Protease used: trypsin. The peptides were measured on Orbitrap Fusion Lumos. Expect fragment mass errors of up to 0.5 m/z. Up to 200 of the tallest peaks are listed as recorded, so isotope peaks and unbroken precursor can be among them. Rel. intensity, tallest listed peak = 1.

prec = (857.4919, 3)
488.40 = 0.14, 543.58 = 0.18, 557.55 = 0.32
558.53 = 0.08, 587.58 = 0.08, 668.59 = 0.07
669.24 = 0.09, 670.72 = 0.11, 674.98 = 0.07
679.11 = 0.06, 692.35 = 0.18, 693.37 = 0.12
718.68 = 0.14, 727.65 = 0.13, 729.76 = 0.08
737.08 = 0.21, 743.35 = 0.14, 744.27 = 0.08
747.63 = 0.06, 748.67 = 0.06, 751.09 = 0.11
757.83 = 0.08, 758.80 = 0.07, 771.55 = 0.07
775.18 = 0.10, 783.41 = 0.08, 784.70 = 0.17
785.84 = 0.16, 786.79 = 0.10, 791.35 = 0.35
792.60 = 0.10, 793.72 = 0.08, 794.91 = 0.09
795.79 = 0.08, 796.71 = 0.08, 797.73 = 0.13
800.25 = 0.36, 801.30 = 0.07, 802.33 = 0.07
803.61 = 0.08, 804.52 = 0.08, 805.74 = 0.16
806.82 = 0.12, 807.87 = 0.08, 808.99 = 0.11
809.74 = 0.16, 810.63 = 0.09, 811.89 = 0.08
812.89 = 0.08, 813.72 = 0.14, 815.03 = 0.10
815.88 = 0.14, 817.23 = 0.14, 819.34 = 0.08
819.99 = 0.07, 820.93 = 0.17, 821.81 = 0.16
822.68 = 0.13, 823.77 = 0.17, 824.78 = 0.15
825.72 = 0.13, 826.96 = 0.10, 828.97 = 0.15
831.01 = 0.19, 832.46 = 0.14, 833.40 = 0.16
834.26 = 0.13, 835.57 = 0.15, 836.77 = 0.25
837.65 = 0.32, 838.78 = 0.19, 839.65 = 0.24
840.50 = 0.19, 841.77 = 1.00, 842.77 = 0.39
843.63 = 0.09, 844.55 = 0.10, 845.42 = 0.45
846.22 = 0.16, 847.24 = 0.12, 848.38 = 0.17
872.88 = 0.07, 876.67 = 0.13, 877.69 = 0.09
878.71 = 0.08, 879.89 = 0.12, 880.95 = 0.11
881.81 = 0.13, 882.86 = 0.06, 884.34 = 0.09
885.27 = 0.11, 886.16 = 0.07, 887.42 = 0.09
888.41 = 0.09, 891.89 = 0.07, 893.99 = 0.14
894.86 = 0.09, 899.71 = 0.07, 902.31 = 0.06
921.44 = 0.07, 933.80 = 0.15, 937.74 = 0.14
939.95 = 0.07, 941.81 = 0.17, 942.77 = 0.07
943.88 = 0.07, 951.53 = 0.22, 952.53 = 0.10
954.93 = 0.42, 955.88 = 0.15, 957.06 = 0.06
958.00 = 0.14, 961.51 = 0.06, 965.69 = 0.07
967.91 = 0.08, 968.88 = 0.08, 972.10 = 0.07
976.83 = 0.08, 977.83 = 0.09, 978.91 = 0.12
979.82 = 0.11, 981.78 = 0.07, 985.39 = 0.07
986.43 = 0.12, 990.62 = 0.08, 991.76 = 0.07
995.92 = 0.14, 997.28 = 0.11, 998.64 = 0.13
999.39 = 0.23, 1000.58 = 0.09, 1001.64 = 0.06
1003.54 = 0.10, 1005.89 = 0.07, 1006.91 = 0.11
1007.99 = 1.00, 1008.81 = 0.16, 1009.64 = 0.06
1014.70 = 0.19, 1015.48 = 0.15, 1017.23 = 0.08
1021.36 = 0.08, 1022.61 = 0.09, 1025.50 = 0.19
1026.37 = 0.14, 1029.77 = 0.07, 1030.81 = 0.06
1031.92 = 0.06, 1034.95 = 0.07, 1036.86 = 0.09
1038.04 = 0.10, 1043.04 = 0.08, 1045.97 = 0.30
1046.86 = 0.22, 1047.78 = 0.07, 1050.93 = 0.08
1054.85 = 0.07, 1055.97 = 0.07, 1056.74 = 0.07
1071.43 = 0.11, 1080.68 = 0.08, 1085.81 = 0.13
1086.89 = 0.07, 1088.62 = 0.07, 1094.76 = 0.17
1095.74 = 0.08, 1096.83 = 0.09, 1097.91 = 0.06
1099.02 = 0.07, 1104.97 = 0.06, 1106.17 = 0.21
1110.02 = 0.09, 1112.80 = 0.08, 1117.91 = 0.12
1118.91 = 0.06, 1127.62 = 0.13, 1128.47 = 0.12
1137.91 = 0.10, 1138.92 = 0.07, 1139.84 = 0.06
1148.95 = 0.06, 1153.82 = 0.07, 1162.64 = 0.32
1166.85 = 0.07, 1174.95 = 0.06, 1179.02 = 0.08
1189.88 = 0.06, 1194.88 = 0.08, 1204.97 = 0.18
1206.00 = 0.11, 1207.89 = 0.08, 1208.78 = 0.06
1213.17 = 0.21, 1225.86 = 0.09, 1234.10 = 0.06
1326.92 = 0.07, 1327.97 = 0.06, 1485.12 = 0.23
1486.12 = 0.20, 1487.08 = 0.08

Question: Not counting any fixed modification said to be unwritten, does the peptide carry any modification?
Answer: No reportable modification.

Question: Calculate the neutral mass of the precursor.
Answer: Taking the proton mass 1.00728 off the m/z and then multiplying by 3 gives 2569.454 Da.

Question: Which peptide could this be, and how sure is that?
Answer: TLSQLGGGVKPVGTASYLGNLPVLTK
Conf.: very high, 99%

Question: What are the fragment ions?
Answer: 557.55 is y5 | 670.72 is y6 | 784.70 is y7 | 841.77 is y8 | 954.93 is y9 | 1117.91 is y10 | 1204.97 is y11 | 815.88 is y16²⁺ | 879.89 is y17²⁺ | 958.00 is y19²⁺ | 986.43 is y20²⁺ | 1071.43 is y22²⁺ | 1179.02 is y24²⁺ | 543.58 is b5 | 813.72 is b9 | 941.81 is b10 | 1137.91 is b12 | 1194.88 is b13 | 727.65 is b16²⁺ | 1007.99 is b21²⁺ | 1162.64 is b24²⁺ | 1213.17 is b25²⁺ | 800.25 is b17-H2O²⁺ | 558.53 is y5+i | 842.77 is y8+i | 942.77 is b10+i | 955.88 is y9+i | 1118.91 is y10+i | 1138.92 is b12+i | 1206.00 is y11+i

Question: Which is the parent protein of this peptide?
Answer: Acyl-coenzyme A oxidase (SELMODRAFT_442553, D8RTZ2), residues 444 to 469; the same sequence is also encoded elsewhere (other genes: 1).